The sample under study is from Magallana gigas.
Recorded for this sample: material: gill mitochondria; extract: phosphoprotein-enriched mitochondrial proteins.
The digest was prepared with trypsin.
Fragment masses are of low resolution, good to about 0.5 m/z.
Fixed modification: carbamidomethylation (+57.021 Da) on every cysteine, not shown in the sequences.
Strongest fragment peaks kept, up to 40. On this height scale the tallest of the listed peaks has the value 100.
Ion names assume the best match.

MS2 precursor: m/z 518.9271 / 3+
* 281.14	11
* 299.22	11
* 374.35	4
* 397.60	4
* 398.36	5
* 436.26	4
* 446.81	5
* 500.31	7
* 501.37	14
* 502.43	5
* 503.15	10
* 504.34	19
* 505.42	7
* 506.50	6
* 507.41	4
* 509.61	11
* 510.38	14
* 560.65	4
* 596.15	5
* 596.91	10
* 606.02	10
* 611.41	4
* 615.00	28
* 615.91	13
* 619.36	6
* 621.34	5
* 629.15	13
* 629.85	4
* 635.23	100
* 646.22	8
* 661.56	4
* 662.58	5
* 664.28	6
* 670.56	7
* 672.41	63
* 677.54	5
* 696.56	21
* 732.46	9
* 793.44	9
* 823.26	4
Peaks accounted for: 299.22 a2, 504.34 y4, 505.42 y4+i, 606.02 y10-H2O²⁺, 615.00 y10²⁺, 619.36 y5, 696.56 y11²⁺, 732.46 y6, 823.26 b6
Peptide candidates: {"YYEHVMIDPFLK": "probable"}
Formula: C75H107N15O19S
Share of listed intensity explained: 24%
Cleavages seen: 5 of 11
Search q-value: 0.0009
Observed mass: 1553.759 Da
Order not shown by the fragments: E3-M6, P9-K12